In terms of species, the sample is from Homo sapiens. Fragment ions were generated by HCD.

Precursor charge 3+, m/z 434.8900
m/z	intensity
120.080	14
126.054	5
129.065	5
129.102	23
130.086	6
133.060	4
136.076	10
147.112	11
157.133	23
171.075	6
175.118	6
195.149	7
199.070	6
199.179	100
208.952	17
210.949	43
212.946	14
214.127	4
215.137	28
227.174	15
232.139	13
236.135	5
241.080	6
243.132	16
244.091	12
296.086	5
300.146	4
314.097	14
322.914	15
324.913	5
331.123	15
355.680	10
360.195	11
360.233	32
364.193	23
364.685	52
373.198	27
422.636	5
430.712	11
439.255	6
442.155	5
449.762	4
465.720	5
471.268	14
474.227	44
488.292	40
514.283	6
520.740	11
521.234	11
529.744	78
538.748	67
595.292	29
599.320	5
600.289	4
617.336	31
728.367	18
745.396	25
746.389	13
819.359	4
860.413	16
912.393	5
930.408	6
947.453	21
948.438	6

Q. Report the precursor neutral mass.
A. Mass (neutral) 1301.648 Da, computed as (m/z − 1.00728) × 3.

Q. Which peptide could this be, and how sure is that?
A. IIESDQEQGRK
Probability: 0.99

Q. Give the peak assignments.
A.
147.112	y1+
360.233	y3+
488.292	y4+
617.336	y5+
745.396	y6+
373.198	y6++
860.413	y7+
430.712	y7++
947.453	y8+
474.227	y8++
538.748	y9++
595.292	y10++
227.174	b2+
129.102	y1-H2O+
130.086	y1-NH3+
471.268	y4-NH3+
236.135	y4-NH3++
599.320	y5-H2O+
728.367	y6-NH3+
364.193	y6-H2O++
364.685	y6-NH3++
465.720	y8-NH3++
529.744	y9-H2O++
199.179	a2+
214.127	internal GR
215.137	internal IE-CO
243.132	internal IE
244.091	internal DQ
331.123	internal SDQ

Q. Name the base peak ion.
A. The peak at m/z 199.179 is the ion a2+, which here means the first 2 residues (II), charge 1+, minus CO.

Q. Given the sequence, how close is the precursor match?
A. Error in ppm: -7.2 (calculated m/z 434.8931).

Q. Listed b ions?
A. b2.